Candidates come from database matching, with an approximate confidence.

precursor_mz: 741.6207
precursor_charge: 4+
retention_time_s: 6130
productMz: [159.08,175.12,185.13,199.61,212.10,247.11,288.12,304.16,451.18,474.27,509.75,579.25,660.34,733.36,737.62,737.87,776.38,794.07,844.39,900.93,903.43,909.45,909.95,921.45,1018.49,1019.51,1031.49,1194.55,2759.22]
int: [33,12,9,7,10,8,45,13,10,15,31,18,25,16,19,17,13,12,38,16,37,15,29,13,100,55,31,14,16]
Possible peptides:
1) EGAQEAHEAIRPSDVNLKPTQLSGMER - 0.60
2) anything else - 0.40
Neutral mass: 2962.454 Da
Annotated peaks: y1 175.12; y2 304.16; y5 579.25; y8 921.45; y9 1018.49; y9++ 509.75; b17++ 909.45; y8-H2O 903.43; b16-NH3++ 844.39; b17-NH3++ 900.93; a2 159.08; int. AI 185.13; b17++ iso1 909.95
Probably co-isolated: SAEYQQDWGLER, charge 2, m/z 741.33; its peaks: b3 288.12; b4 451.18; y4 474.27; y5 660.34; y8 1031.49; y9 1194.55

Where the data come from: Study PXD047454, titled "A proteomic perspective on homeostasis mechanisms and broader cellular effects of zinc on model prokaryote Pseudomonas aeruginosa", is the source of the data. This one is from Pseudomonas aeruginosa PAO1. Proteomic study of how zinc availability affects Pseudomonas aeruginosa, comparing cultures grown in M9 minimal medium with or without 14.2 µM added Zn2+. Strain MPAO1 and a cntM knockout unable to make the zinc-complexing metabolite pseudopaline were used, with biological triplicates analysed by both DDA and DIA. Experimental condition: material: cells; medium: M9 minimal medium; time: 16 h (mid-log phase). The protein sample was treated with trypsin for digestion. Data acquired on Q Exactive.